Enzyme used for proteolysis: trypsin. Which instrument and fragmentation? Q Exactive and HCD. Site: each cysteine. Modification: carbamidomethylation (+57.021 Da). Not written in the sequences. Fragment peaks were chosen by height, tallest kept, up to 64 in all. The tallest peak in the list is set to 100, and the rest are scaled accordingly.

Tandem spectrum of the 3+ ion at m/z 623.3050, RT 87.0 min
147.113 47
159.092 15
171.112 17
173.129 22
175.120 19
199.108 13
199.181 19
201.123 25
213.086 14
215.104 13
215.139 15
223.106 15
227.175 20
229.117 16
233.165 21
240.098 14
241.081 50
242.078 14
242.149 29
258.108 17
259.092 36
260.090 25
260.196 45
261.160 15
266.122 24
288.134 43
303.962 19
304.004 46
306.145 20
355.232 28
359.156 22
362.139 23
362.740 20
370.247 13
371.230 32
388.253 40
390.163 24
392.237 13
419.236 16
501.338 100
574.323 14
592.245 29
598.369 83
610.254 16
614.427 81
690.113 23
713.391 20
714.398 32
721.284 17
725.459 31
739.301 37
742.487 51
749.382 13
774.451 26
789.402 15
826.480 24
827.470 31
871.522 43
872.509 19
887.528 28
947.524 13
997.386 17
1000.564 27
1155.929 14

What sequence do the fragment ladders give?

The precursor at m/z 623.3050 with charge 3+ has a neutral mass of 1866.893 Da.

y series | from C-terminus | start H2O + H+ (19.018):
y1 147.113: +128.095 = K
y2 260.196: +113.083 = L/I
y3 388.253: +128.057 = Q
y4 501.338: +113.085 = L/I
y5 614.427: +113.089 = L/I
y6 742.487: +128.060 = Q
y7 871.522: +129.035 = E
y8 1000.564: +129.042 = E
Remaining mass between the last y ion and MH+: 867.34 = a gap of unknown composition

b ladder, read from the N-terminal end, beginning with a proton (1.007):
b2 215.104: +214.097 = a gap, perhaps D + V
b3 362.139: +147.035 = M(+15.99)
b5 610.254: +248.115 = a gap, perhaps F + T
b6 739.301: +129.047 = E
b8 997.386: +258.085 = a mass that would fit E + E

Between the cleavages of b 739.301 and y 1000.564, by the precursor mass: 129.04 = E

Partial sequence: [214.097 Da]M(+15.99)[248.115 Da]EEEEQLLQLK. L = Leu or Ile.

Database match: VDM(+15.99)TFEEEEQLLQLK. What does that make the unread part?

VD weighs 214.095, for the gap of 214.097.
TF weighs 248.116, for the gap of 248.115.
Peptide mass: 1866.892 Da (calculated).

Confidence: near certain
Explained peaks:
- y1, 147.113
- y2, 260.196
- y3, 388.253
- y4, 501.338
- y5, 614.427
- y6, 742.487
- y7, 871.522
- y8, 1000.564
- b2, 215.104
- b3, 362.139
- b5, 610.254
- b6, 739.301
- b8, 997.386
- y3-H2O, 370.247
- y3-NH3, 371.230
- y6-NH3, 725.459
- b5-H2O, 592.245
- b6-H2O, 721.284
- internal QLL, 355.232